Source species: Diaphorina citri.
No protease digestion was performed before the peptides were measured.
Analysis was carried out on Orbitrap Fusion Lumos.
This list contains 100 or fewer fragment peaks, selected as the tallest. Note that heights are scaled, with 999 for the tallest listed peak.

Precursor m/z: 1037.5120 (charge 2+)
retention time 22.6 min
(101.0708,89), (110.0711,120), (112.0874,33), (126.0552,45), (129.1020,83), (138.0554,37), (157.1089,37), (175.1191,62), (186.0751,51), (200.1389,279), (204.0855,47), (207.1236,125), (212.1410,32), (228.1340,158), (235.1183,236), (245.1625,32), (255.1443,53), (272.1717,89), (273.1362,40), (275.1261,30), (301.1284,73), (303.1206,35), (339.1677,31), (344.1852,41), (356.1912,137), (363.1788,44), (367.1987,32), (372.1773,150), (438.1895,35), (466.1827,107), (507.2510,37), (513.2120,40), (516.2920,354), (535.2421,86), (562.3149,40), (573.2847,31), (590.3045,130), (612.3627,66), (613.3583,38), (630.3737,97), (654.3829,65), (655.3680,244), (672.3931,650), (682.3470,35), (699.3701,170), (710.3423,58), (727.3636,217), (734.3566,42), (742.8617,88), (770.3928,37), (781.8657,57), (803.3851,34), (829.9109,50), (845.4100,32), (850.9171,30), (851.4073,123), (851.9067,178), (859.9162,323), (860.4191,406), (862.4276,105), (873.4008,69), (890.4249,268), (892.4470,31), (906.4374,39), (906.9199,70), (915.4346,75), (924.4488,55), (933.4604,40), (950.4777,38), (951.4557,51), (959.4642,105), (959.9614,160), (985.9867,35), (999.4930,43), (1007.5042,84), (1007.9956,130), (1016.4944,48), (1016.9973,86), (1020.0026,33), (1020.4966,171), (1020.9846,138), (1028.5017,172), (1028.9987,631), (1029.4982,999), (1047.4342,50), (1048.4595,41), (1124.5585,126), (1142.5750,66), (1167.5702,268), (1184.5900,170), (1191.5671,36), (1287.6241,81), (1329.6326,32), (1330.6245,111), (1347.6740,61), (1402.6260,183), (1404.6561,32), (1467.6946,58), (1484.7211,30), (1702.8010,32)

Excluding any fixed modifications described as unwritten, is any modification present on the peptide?
No, nothing to report.

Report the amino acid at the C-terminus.
R, that is, arginine.

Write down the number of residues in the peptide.
The peptide is 16 residues long.

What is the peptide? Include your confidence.
NIQPHHYPHYDRPFPR (secure, 99%)

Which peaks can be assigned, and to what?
{"101.0708": "Imm-Q", "110.0711": "Imm-H", "112.0874": "Imm-R-NH3", "157.1089": "y1-H2O", "175.1191": "y1", "200.1389": "a2", "207.1236": "int. PH-CO", "228.1340": "b2", "235.1183": "int. PH", "255.1443": "y2-NH3", "272.1717": "y2", "273.1362": "int. HY-CO", "275.1261": "int. HH", "301.1284": "int. HY", "339.1677": "b3-NH3", "356.1912": "b3", "363.1788": "int. QPH", "372.1773": "int. PHH", "438.1895": "int. HHY", "513.2120": "int. PHYD", "516.2920": "y4", "535.2421": "int. PHHY", "590.3045": "b5", "655.3680": "y5-NH3", "672.3931": "y5", "699.3701": "a6", "710.3423": "b6-NH3", "727.3636": "b6", "734.3566": "y11-NH3 2+", "742.8617": "y11 2+", "770.3928": "y6-NH3", "850.9171": "y13-H2O 2+", "851.4073": "y13-NH3 2+", "851.9067": "y13-NH3 2+ isotope", "859.9162": "y13 2+", "860.4191": "y13 2+ isotope", "862.4276": "a7", "873.4008": "b7-NH3", "890.4249": "b7", "915.4346": "y14-NH3 2+", "933.4604": "y7-NH3", "950.4777": "y7", "1028.5017": "prec-H2O 2+", "1028.9987": "prec-NH3 2+", "1029.4982": "prec-NH3 2+ isotope", "1167.5702": "y9-NH3", "1184.5900": "y9", "1330.6245": "y10-NH3", "1402.6260": "b11", "1467.6946": "y11-NH3", "1484.7211": "y11"}

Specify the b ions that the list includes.
b2, b3, b5, b6, b7 and b11.

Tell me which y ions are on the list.
y1, y2, y4, y5, y7, y9, y11 and y13.

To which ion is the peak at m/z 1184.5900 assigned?
mz=1184.5900; ion=y9; description=the last 9 residues (PHYDRPFPR), charge 1+